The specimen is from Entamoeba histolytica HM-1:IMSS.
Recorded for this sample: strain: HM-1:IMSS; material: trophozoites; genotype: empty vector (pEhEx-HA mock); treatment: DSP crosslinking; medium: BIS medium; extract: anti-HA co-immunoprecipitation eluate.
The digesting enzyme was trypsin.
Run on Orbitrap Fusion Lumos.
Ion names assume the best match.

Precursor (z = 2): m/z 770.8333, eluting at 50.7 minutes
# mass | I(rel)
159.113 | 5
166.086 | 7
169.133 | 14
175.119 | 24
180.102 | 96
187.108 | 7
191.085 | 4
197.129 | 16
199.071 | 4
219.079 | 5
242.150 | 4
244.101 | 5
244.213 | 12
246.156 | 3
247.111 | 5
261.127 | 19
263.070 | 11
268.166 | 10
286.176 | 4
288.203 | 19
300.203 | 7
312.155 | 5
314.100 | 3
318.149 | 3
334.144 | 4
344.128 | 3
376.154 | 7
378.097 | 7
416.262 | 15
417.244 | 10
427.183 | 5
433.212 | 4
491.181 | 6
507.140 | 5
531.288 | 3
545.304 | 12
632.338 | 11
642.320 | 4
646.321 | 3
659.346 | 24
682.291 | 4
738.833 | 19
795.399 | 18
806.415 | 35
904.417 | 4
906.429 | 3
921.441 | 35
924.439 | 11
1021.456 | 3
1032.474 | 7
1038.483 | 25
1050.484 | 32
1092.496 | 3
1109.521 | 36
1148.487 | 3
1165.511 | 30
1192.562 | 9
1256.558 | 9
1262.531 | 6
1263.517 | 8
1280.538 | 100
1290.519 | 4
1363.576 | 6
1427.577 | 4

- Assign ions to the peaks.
  y1 +R 175.12 | y2 +L 288.20 | y3 +E 417.24 | y4 +Q 545.30 | y5 +N 659.35 | y6 +F 806.42 | y7 +D 921.44 | y8 +E 1050.48 | y9 +D 1165.51 | y10 +D 1280.54 | y11 +M(ox) 1427.58 | b2 +LM(ox) 261.13 | b3 +D 376.15 | b4 +D 491.18 | y5-NH3 642.32 | y7-NH3 904.42 | y8-H2O 1032.47 | y9-NH3 1148.49 | y10-H2O 1262.53 | y10-NH3 1263.52 | y11-CH4SO 1363.58 | b2-CH4SO 197.13 | b3-CH4SO 312.16 | b4-CH4SO 427.18 | precursor-CH4SO++ 738.83 | internal M(ox)D 263.07 | internal M(ox)DD 378.10 | internal M(ox)DDE 507.14

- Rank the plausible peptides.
  LM(ox)DDEDFNQELR (prob. 0.99)

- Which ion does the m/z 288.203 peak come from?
  The annotation at m/z 288.203 is y2, which stands for the last 2 residues (LR), charge 1+.

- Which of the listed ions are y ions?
  y1, y2, y3, y4, y5, y6, y7, y8, y9, y10 and y11.

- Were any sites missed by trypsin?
  Missed cleavages: none.

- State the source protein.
  Uncharacterized protein (EHI_021510, C4M063), residues 31 to 42; the same sequence is also encoded elsewhere (other genes: 1).